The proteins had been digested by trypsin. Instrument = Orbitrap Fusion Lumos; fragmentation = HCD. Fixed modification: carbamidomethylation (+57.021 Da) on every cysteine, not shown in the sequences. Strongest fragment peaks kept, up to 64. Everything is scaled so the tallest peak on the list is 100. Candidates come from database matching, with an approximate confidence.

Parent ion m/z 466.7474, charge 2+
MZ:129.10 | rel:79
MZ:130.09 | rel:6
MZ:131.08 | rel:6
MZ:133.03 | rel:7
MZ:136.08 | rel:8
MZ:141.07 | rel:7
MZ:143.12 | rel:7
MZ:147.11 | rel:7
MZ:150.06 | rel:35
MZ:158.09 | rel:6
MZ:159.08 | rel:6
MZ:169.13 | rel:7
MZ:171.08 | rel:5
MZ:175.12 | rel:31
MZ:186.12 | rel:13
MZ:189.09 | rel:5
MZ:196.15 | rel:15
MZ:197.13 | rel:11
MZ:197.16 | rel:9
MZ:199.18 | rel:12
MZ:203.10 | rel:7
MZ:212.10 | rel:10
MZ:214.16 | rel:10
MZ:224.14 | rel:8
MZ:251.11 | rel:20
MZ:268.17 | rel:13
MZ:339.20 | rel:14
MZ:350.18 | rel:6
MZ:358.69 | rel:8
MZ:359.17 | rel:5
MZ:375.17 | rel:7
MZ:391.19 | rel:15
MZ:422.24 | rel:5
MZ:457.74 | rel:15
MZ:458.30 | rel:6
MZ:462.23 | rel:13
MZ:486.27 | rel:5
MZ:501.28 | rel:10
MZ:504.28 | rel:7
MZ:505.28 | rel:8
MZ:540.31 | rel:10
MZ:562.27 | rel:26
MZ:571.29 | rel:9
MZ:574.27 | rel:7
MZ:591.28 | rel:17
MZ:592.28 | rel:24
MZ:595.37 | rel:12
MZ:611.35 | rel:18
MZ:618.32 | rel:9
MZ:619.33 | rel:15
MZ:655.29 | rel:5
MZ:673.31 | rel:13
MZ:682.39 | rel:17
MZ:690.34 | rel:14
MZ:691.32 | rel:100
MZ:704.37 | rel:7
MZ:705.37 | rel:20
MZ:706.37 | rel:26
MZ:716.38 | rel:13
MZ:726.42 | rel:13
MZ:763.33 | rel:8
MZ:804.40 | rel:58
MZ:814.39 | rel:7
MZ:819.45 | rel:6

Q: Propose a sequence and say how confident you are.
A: ASGKPVAATM [99%]

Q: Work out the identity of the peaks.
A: 131.08 = a2, 141.07 = b2-H2O, 150.06 = y1, 159.08 = b2, 251.11 = y2, 375.17 = y4-H2O, 457.74 = p-H2O²⁺, 540.31 = b6, 571.29 = y6-H2O, 611.35 = b7, 682.39 = b8

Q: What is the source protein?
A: Betaine--homocysteine S-methyltransferase 1 (Bhmt, O35490), residues 176 to 185.